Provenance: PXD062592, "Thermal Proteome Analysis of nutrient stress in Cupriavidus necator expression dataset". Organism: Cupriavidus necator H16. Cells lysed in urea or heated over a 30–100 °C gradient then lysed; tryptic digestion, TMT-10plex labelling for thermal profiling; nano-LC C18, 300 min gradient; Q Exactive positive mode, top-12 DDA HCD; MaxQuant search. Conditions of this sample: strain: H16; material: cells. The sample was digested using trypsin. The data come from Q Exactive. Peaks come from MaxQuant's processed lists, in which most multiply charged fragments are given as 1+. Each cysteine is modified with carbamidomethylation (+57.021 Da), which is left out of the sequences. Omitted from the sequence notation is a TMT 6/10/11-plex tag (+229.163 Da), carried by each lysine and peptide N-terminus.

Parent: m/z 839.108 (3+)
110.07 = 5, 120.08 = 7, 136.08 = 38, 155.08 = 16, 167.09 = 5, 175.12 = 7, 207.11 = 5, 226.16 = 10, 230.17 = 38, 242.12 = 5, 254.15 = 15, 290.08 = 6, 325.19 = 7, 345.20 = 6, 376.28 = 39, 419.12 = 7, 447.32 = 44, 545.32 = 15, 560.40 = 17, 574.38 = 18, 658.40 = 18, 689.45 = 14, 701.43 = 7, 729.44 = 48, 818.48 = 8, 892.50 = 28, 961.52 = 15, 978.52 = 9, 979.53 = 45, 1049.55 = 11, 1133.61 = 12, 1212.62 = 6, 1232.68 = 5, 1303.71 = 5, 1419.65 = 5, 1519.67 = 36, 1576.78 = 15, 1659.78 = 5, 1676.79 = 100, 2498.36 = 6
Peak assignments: 376.28 y(1) +K; 447.32 y(2) +A; 560.40 y(3) +I; 689.45 y(4) +E; 818.48 y(5) +E; 978.52 y(6) +C; 1049.55 y(7) +A; 1212.62 y(8) +Y; 345.20 b(1) +D; 545.32 b(3) +LS; 658.40 b(4) +L; 729.44 b(5) +A; 892.50 b(6) +Y; 979.53 b(7) +S; 1133.61 b(9) +PG; 1232.68 b(10) +V; 1303.71 b(11) +A; 961.52 b(7)-H2O; 155.08 PG internal; 242.12 SPG internal; 254.15 PGV internal; 290.08 CE internal; 325.19 PGVA internal; 419.12 CEE internal; 136.08 imm. Y; 230.17 tag ion
Possible identities:
- DLSLAYSPGVAYACEEIAK, confident, 99%
Modified residues: only the fixed ones
Calculated mass: 2514.3082 Da
Bond coverage: 16 of 18
Protein's organism: Cupriavidus necator
Order not fixed by the main ion series: L2-S3, P8-G9